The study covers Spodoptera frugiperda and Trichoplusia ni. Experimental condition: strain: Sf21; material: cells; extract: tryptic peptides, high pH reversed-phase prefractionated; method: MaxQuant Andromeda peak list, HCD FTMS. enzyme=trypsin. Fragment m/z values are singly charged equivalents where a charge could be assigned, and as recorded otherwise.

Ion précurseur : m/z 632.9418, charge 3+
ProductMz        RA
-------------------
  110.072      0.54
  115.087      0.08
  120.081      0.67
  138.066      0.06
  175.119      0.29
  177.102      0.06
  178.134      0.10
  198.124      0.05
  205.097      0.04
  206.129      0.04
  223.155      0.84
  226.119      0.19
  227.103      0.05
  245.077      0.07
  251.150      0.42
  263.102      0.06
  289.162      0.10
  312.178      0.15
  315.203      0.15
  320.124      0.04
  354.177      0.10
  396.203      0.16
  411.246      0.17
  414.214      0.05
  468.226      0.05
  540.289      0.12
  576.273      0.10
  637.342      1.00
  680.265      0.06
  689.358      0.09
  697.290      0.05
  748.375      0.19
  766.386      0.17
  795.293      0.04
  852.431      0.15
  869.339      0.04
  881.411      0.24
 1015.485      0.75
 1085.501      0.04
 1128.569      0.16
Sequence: PQQNGGDDGFDEPEVHR
Confidence in the match: 0.99
Not ruled out: none
Modifications: none | Formula: C78H113N25O31 | Theoretical neutral mass: 1895.8034 Da | Precursor error: +0.1 ppm | Intensity explained: 58% | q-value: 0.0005 | Precursor neutral mass: 1895.804 Da | Order taken from the database: P1-Q2, N4-D7
Fragment matches: 110.072 -> imm. H, 120.081 -> imm. F, 175.119 -> y_1, 177.102 -> internal GF-CO, 198.124 -> a_2, 205.097 -> internal GF, 206.129 -> y_3 2+, 226.119 -> b_2, 227.103 -> internal EP, 245.077 -> internal DE, 263.102 -> internal FD, 312.178 -> y_2, 320.124 -> internal DGF, 354.177 -> b_3, 411.246 -> y_3, 540.289 -> y_4, 637.342 -> y_5, 680.265 -> b_7-NH3, 697.290 -> b_7, 748.375 -> y_6-H2O, 766.386 -> y_6, 795.293 -> b_8-NH3, 869.339 -> b_9, 881.411 -> y_7, 1085.501 -> y_9